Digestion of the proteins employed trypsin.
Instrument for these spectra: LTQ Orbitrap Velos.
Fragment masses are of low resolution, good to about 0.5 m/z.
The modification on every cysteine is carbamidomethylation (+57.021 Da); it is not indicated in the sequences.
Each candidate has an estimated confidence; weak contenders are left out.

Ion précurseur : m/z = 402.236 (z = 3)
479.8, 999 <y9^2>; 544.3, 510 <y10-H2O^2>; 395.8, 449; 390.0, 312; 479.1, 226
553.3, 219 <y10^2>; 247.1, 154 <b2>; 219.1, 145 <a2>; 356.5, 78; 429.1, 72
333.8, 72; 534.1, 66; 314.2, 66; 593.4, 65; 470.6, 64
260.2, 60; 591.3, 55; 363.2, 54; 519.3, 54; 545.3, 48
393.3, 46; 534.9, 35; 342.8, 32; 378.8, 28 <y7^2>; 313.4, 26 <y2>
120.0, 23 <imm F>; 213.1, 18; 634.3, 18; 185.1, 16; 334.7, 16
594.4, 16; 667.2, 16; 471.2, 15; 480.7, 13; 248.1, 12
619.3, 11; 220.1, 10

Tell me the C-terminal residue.
Arginine, symbol R.

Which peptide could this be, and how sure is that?
VFTTVGSAEK(+4.03)R(+6.02) (98%)

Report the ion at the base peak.
What appears at m/z 479.8 is y9^2, namely the last 9 residues (TTVGSAEKR), charge 2+.

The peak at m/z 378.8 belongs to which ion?
mz=378.8; ion=y7^2; description=the last 7 residues (VGSAEKR), charge 2+